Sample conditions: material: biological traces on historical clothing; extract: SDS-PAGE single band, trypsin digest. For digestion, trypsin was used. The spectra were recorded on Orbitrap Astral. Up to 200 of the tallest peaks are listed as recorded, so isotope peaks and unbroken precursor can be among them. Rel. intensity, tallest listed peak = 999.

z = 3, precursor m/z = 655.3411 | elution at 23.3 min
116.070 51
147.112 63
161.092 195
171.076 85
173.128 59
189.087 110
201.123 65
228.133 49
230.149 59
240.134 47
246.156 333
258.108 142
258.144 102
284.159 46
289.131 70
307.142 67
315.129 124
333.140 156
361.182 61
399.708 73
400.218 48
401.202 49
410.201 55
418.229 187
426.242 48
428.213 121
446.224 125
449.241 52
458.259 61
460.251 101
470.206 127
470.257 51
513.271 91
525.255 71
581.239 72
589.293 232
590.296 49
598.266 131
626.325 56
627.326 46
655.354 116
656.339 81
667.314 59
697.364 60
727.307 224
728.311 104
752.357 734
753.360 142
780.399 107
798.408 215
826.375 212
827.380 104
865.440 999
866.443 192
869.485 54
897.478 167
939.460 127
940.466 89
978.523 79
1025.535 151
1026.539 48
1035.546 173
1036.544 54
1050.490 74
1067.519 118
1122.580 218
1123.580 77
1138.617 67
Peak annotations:
  147.11 y1 +K
  307.14 y2 +C(cam)
  470.21 y3 +Y
  598.27 y4 +Q
  727.31 y5 +E
  826.38 y6 +V
  939.46 y7 +L
  1067.52 y8 +Q
  201.12 b2 +LS
  258.14 b3 +G
  626.33 b6 +RPD
  697.36 b7 +A
  798.41 b8 +T
  399.71 b8^2
  897.48 b9 +V
  449.24 b9^2
  1025.54 b10 +Q
  513.27 b10^2
  1138.62 b11 +L
  289.13 y2-H2O
  581.24 y4-NH3
  1050.49 y8-NH3
  525.26 y8-H2O^2
  240.13 b3-H2O
  780.40 b8-H2O
  173.13 a2
  230.15 a3
  869.49 a9
  400.22 ATVQ internal
  470.26 QLVE internal
  627.33 b6 M+1
  728.31 y5 M+1
  827.38 y6 M+1
  940.47 y7 M+1
  1026.54 b10 M+1
First choice: LSGRPDATVQLVEQYC(cam)K
ID confidence: 0.90
Other candidates: -
Formula: C84H138N24O28S | Error: +9.2 ppm | Intensity explained: 38% | Bonds covered: 13 of 16 | Measured neutral mass: 1963.001 Da